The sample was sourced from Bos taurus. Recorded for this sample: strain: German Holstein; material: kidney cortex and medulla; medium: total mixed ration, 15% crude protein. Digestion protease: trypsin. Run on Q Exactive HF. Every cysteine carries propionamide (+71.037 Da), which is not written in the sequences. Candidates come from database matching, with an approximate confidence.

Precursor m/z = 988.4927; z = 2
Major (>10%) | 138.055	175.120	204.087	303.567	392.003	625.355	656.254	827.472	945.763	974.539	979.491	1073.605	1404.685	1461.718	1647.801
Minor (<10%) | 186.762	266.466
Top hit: ASGLGEGDSEVFPTQQVVR [probable, 90%]
Mods: none; Elemental formula: C84H134N24O31; Calculated monoisotopic mass: 1974.9647 Da; Precursor mass error: +3.1 ppm; Bond coverage: 7 of 18; Species: Bos taurus; Observed mass: 1974.971 Da
Explained peaks:
175.120  y(1)+
827.472  y(7)+
974.539  y(8)+
979.491  p-H2O++
1073.605  y(9)+
1404.685  y(12)+
1461.718  y(13)+
1647.801  y(15)+